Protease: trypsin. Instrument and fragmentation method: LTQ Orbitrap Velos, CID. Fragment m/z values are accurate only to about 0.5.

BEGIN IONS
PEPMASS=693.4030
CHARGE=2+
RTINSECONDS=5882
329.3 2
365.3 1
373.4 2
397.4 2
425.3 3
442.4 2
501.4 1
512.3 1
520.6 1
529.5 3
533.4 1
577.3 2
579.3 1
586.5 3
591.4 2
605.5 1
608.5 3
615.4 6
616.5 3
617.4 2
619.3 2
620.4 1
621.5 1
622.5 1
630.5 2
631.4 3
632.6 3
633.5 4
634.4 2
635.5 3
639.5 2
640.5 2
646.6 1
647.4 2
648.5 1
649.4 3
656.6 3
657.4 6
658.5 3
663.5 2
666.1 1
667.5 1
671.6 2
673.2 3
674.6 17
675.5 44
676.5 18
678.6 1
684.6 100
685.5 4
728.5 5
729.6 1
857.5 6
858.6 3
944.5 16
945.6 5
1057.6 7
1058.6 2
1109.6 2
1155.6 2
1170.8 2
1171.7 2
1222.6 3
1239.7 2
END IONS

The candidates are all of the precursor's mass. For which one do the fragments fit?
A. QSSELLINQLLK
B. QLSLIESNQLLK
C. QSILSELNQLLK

Best fit: C
Matched b and y ions per candidate: 7 for A, 10 for B and 13 for C.

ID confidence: 0.99
Fragment assignments: {"329.3": "b3", "425.3": "b4-NH3", "615.4": "y5", "616.5": "y5 isotope", "630.5": "a6", "684.6": "prec-H2O 2+", "728.5": "y6", "729.6": "y6 isotope", "944.5": "y8", "945.6": "y8 isotope", "1057.6": "y9", "1058.6": "y9 isotope", "1109.6": "b10-NH3", "1222.6": "b11-NH3"}